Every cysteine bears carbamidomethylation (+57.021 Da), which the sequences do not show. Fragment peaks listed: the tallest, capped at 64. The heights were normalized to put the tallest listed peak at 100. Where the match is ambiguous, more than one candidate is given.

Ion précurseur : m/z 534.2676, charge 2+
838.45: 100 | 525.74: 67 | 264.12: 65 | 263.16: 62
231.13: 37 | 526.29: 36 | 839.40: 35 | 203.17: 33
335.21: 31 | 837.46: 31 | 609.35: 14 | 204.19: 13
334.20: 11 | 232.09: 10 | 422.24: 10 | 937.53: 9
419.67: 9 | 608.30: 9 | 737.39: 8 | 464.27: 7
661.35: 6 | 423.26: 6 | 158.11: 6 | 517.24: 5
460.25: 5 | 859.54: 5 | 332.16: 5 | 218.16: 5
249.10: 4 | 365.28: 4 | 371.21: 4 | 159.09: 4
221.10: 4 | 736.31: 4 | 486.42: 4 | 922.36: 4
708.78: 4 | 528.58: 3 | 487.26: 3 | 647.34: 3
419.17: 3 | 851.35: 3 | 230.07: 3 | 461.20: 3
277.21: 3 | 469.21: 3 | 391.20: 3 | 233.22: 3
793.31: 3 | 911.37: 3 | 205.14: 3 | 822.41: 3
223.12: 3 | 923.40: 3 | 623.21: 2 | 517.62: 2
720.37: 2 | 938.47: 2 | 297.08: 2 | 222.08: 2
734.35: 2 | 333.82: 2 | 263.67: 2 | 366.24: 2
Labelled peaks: y2 +AK 218.16, y3 +F 365.28, y4 +G 422.24, y5 +W 608.30, y6 +Q 736.31, y7 +T 837.46, y7^2 419.67, b2 +MV 231.13, b3 +T 332.16, b4 +Q 460.25, a2 203.17, a7 822.41, prec-18^2 525.74
Putative peptide: MVTQWGFAK
Estimated confidence: 99%
Modifications: none
Theoretical neutral mass: 1066.5270 Da
Error: -5.9 ppm
Measured neutral mass: 1066.521 Da

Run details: Sample from Prymnesium parvum. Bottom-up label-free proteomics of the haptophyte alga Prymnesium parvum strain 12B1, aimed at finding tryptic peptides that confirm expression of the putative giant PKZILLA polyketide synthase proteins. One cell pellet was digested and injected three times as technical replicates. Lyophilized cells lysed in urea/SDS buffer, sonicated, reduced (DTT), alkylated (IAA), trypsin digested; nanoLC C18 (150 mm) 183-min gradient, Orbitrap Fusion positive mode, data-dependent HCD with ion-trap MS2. Experimental condition: strain: 12B1; material: lyophilized cell pellet; extract: tryptic peptides (urea/SDS lysate). Digestion of the proteins employed trypsin. The instrument was Orbitrap Fusion, and the fragmentation method was CID. The fragment scans are low resolution (about ±0.5 m/z).